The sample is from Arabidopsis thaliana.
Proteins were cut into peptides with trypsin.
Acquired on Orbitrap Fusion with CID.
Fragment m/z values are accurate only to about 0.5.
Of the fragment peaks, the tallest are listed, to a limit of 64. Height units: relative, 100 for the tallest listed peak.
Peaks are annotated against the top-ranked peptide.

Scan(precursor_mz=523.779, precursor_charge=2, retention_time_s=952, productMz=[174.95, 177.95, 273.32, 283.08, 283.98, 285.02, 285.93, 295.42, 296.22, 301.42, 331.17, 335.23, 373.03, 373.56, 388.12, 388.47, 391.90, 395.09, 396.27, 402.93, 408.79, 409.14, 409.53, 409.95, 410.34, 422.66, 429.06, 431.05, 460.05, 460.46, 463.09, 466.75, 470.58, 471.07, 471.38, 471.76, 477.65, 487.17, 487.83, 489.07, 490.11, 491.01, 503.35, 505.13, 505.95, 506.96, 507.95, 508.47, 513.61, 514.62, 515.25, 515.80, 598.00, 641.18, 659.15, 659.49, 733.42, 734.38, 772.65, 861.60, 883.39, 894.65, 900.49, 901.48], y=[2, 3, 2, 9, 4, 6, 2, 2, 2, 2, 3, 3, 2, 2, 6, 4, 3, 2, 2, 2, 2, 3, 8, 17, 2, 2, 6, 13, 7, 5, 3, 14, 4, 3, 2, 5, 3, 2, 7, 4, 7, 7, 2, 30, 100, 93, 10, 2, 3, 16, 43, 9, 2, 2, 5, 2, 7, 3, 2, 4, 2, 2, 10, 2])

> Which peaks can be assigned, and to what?
y3 +LKK (388.12) | y4 +D (503.35) | y6 +DD (733.42) | y7²⁺ +K (431.05) | y8²⁺ +A (466.75) | b4 (429.06) | b6 +DD (659.15) | b8 +LK (900.49) | b6-H2O (641.18) | b8-NH3 (883.39) | precursor-H2O²⁺ (514.62) | y6+i (734.38) | b8+i (901.48)

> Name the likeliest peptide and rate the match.
NAKDDDLKK - 0.99

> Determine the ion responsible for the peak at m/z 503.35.
At m/z 503.35: y4, corresponding to the last 4 residues (DLKK), charge 1+.